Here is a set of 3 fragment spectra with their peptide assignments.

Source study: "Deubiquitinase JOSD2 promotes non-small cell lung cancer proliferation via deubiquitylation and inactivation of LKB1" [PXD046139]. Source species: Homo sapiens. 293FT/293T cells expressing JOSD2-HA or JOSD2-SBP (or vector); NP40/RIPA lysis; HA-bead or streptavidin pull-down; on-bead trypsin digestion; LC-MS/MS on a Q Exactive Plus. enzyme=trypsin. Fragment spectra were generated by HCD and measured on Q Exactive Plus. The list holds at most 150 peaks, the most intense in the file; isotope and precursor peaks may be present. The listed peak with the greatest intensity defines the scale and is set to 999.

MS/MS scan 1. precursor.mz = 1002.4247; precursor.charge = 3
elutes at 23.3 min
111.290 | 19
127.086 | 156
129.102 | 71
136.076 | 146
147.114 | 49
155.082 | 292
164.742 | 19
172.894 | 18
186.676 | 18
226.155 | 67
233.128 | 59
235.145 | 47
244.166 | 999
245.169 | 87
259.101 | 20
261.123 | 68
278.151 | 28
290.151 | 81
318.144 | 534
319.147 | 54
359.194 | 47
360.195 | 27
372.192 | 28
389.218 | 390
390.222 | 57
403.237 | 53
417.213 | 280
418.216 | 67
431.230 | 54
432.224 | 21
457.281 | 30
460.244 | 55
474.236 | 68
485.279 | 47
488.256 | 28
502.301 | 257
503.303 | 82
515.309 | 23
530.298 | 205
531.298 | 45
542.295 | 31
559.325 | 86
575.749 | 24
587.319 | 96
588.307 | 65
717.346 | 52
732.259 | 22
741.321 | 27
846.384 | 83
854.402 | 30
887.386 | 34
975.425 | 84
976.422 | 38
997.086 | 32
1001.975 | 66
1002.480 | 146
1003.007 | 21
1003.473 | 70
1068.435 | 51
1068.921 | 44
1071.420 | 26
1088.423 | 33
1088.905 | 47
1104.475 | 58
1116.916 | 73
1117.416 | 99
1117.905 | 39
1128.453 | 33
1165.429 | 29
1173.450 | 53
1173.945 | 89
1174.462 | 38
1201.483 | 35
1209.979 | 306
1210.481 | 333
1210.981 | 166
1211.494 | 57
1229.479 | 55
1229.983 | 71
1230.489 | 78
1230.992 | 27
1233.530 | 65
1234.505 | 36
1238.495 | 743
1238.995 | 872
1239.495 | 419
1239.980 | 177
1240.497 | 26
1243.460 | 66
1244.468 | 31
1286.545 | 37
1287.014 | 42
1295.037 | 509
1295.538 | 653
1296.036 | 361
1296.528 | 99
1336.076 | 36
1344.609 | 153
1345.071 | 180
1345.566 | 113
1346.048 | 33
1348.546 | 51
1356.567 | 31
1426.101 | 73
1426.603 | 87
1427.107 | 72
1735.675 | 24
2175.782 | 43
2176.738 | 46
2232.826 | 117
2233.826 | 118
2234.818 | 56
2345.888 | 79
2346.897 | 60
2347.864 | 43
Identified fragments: 244.166 is y2 | 1238.995 is y21²⁺ isotope | 1238.495 is y21²⁺ | 1295.538 is y22²⁺ isotope | 318.144 is b3 | 1295.037 is y22²⁺ | 1239.495 is y21²⁺ 2nd isotope | 389.218 is a4 | 1296.036 is y22²⁺ 2nd isotope | 1210.481 is y20²⁺ isotope | 1209.979 is y20²⁺ | 155.082 is b2 | 417.213 is b4 | 502.301 is a5 | 530.298 is b5 | 1210.981 is y20²⁺ 2nd isotope | 127.086 is a2 | 136.076 is immonium Y | 2233.826 is y18-H2O isotope | 2232.826 is y18-H2O | 1117.416 is y18-H2O²⁺ isotope | 1296.528 is y22²⁺ 3rd isotope | 587.319 is b6 | 1426.603 is y24²⁺ isotope | 245.169 is y2 isotope | 559.325 is a6 | 975.425 is y8 | 846.384 is y7 | 503.303 is a5 isotope | 290.151 is a3 | 1230.489 is y21-H2O²⁺ 2nd isotope | 1116.916 is y18-H2O²⁺ | 1426.101 is y24²⁺ | 1427.107 is y24²⁺ 2nd isotope | 129.102 is y1-H2O | 1229.983 is y21-H2O²⁺ isotope | 261.123 is internal PY | 226.155 is y2-H2O | 418.216 is b4 isotope | 1233.530 is y10 | 588.307 is y5 | 233.128 is internal PY-CO | 1104.475 is y9 | 390.222 is a4 isotope | 2234.818 is y18-H2O 2nd isotope | 1229.479 is y21-H2O²⁺ | 460.244 is y4 | 319.147 is b3 isotope | 717.346 is y6 | 1068.435 is y17²⁺ | 1348.546 is y11 | 147.114 is y1 | 359.194 is y3 | 531.298 is b5 isotope | 976.422 is y8 isotope | 1286.545 is y22-NH3²⁺ | 1336.076 is y23-NH3²⁺ | 1201.483 is y20-NH3²⁺ | 360.195 is internal PYV | 1230.992 is y21-H2O²⁺ 3rd isotope | 1735.675 is y14
Suggested sequence: GPYVLGPADREDEEEDEEEEEQTDPK
Reliability: 99%
Cleavages seen: 18 of 25
Taxon: Homo sapiens

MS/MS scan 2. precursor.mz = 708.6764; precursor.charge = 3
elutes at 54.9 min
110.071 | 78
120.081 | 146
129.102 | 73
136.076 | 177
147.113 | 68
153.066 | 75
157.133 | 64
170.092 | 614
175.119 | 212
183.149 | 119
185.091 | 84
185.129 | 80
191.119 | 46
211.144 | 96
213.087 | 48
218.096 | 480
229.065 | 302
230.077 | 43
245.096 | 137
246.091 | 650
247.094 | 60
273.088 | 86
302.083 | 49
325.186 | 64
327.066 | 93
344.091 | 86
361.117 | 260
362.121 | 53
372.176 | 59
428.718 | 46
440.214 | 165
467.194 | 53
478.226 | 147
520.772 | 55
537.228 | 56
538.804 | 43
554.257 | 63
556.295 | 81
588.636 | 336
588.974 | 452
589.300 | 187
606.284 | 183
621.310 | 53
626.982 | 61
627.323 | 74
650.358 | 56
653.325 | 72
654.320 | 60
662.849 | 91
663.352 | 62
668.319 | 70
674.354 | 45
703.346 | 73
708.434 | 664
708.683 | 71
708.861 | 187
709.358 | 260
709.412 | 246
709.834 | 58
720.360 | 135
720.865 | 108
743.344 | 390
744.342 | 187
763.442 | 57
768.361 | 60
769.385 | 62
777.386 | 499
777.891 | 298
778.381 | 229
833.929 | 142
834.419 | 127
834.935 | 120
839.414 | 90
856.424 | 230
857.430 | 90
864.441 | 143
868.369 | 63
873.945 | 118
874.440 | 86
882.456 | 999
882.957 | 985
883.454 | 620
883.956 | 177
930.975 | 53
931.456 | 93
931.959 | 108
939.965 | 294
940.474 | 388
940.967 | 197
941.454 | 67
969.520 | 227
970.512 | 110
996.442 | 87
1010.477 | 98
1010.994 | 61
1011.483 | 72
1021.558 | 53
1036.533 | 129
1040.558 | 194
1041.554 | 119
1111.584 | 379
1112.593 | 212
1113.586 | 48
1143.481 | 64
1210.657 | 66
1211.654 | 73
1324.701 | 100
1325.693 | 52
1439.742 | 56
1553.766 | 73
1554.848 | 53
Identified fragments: 882.456 is y16²⁺ | 882.957 is y16²⁺ isotope | 246.091 is b2 | 883.454 is y16²⁺ 2nd isotope | 777.386 is y14²⁺ | 218.096 is a2 | 588.974 is y16³⁺ isotope | 743.344 is y6 | 940.474 is y17²⁺ isotope | 1111.584 is y10 | 588.636 is y16³⁺ | 229.065 is b2-NH3 | 777.891 is y14²⁺ isotope | 939.965 is y17²⁺ | 361.117 is b3 | 856.424 is y7 | 969.520 is y8 | 1112.593 is y10 isotope | 175.119 is y1 | 1040.558 is y9 | 744.342 is y6 isotope | 606.284 is y5 | 883.956 is y16²⁺ 3rd isotope | 440.214 is internal DPLN | 478.226 is y4 | 833.929 is y15²⁺ | 720.360 is y13²⁺ | 1041.554 is y9 isotope | 183.149 is internal PL-CO | 873.945 is y16-NH3²⁺ | 931.959 is y17-NH3²⁺ isotope | 720.865 is y13²⁺ isotope | 1324.701 is y12 | 211.144 is internal PL | 931.456 is y17-NH3²⁺ | 662.849 is y12²⁺ | 857.430 is y7 isotope | 344.091 is b3-NH3 | 874.440 is y16-NH3²⁺ isotope | 185.091 is internal DP-CO | 556.295 is y10²⁺ | 185.129 is internal AL | 110.071 is immonium H | 1553.766 is y14 | 1211.654 is y11 isotope | 653.325 is internal PLNDNV | 1210.657 is y11 | 157.133 is internal AL-CO | 325.186 is internal PLN | 554.257 is internal PLNDN | 663.352 is y12²⁺ isotope | 626.982 is y17³⁺ | 247.094 is b2 isotope | 372.176 is y6²⁺ | 520.772 is y9²⁺ | 930.975 is y17-H2O²⁺ | 362.121 is b3 isotope | 213.087 is internal DP | 428.718 is y7²⁺ | 230.077 is internal ND
Suggested sequence: NMDPLNDNVAALLHQSTDR
Reliability: 99%
Cleavages seen: 15 of 18
Taxon: Homo sapiens

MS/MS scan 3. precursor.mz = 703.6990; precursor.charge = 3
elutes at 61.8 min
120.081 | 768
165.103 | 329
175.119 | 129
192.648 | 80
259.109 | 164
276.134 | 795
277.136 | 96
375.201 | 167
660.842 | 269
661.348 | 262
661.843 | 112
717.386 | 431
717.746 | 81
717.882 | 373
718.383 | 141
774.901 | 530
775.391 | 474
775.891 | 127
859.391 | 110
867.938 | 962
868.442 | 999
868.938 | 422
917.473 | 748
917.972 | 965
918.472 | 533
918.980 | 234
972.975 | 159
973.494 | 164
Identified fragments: 868.442 is y14²⁺ isotope | 917.972 is y15²⁺ isotope | 867.938 is y14²⁺ | 276.134 is b2 | 120.081 is immonium F | 917.473 is y15²⁺ | 918.472 is y15²⁺ 2nd isotope | 774.901 is y13²⁺ | 717.386 is y12²⁺ | 868.938 is y14²⁺ 2nd isotope | 717.882 is y12²⁺ isotope | 660.842 is y11²⁺ | 661.348 is y11²⁺ isotope | 918.980 is y15²⁺ 3rd isotope | 375.201 is b3 | 259.109 is b2-NH3 | 718.383 is y12²⁺ 2nd isotope | 175.119 is y1 | 277.136 is b2 isotope
Suggested sequence: FQVWDLGGQTSIRPYWR
Reliability: 90%
Cleavages seen: 6 of 16
Taxon: Homo sapiens